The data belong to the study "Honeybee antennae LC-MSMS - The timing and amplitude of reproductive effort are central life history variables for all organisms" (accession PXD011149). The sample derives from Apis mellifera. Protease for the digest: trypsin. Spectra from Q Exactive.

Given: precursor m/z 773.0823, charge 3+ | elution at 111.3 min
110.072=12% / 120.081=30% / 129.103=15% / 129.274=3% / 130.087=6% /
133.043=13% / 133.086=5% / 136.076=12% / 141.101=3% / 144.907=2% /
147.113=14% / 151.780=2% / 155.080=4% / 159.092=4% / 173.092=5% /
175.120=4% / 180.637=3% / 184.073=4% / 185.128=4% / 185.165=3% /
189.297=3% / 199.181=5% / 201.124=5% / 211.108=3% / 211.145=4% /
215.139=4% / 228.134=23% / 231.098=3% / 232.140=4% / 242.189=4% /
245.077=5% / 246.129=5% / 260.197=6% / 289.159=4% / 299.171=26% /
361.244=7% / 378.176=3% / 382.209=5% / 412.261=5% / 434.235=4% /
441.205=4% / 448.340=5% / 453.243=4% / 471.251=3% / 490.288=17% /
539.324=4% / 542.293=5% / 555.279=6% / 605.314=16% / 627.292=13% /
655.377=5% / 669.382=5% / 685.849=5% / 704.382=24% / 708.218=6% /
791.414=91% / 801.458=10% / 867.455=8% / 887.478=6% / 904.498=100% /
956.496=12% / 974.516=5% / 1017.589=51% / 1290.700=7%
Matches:
1) INALTAATEAAC[+57.0215]LILSVDETIK (99%)
Formula: C100H173N25O35S | Precursor mass error: +0.2 ppm | Explained intensity: 70% | Bonds covered: 15 of 21 | Taxon: Apis mellifera | Precursor neutral mass: 2316.225 Da | Residues the ladder does not order: I1-N2, L4-A6, T8-A10, C12-L13
Matched peaks: 904.498: y8 | 791.414: y7 | 1017.589: y9 | 299.171: b3 | 704.382: y6 | 228.134: b2 | 490.288: y4 | 605.314: y5 | 129.103: y1-H2O | 147.113: y1 | 133.043: imm(C(cam)) | 956.496: b10 | 867.455: y16²⁺ | 361.244: y3 | 1290.700: y11 | 887.478: y8-NH3 | 260.197: y2 | 130.087: y1-NH3 | 201.124: int. LS | 245.077: int. DE | 655.377: b7 | 173.092: int. TA | 215.139: int. LT | 185.128: int. AL | 155.080: int. TA-H2O | 211.108: b2-NH3 | 231.098: int. TE